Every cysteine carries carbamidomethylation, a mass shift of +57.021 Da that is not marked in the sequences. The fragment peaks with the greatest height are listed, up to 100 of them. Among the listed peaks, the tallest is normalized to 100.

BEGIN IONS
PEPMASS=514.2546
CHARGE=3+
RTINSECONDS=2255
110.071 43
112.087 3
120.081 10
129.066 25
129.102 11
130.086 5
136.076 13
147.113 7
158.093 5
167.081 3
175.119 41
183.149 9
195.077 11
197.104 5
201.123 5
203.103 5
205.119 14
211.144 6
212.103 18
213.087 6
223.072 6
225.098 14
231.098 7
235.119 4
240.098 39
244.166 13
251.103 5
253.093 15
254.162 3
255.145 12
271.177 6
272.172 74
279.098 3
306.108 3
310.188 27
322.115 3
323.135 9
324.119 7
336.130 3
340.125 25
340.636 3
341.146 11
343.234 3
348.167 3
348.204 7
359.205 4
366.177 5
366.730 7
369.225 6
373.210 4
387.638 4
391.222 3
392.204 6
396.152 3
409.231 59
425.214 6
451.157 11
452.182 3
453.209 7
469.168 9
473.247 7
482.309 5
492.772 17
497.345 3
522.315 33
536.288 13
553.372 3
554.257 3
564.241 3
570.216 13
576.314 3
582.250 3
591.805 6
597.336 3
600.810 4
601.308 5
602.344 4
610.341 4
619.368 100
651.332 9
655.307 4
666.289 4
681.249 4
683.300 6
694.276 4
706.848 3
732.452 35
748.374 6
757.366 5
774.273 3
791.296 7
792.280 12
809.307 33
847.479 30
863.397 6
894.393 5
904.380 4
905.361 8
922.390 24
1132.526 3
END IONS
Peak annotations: 110.071 imm H, 112.087 imm R-NH3, 158.093 y_1-NH3, 175.119 y_1, 183.149 internal-LP-CO, 197.104 internal-SH-CO, 203.103 internal-TE-CO, 205.119 y_3++, 211.144 internal-LP, 212.103 a_2, 213.087 internal-TE-H2O, 223.072 b_2-NH3, 225.098 internal-SH, 231.098 internal-TE, 235.119 internal-HP, 240.098 b_2, 253.093 internal-HD, 254.162 y_2-H2O, 255.145 y_2-NH3, 272.172 y_2, 310.188 y_5++, 322.115 internal-SHD-H2O, 323.135 b_3-H2O, 324.119 b_3-NH3, 340.125 internal-SHD, 341.146 b_3, 348.204 internal-PLH, 366.177 internal-HDL, 366.730 y_6++, 391.222 y_3-H2O, 392.204 y_3-NH3, 396.152 b_7-H2O++, 409.231 y_3, 452.182 b_4-H2O, 453.209 internal-SHDL, 469.168 internal-ESHD, 492.772 y_8++, 522.315 y_4, 536.288 y_9++, 591.805 y_10-H2O++, 600.810 y_10++, 601.308 y_10++ iso1, 602.344 y_5-NH3, 619.368 y_5, 651.332 y_11++, 666.289 a_6, 694.276 b_6, 706.848 y_12-NH3++, 732.452 y_6, 791.296 b_7-H2O, 792.280 b_7-NH3, 809.307 b_7, 847.479 y_7, 894.393 a_8, 904.380 b_8-H2O, 905.361 b_8-NH3, 922.390 b_8, 1132.526 b_10
Matches:
- [Gln->pyro-Glu]-QQTESHDLPLHPR (99%)
Modified residues: cyclisation to pyroglutamate on the N-terminus | Theoretical neutral mass: 1539.7430 Da | Protein's organism: Homo sapiens

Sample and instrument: The sample was sourced from Homo sapiens. The sample: clinical group: histologically normal; time: adult; material: retina; extract: SDS-PAGE gel protein fractionation; method: gel fractionation, LTQ Orbitrap Elite; fraction: 03. Proteins were proteolysed with trypsin. How were the ions fragmented? By HCD.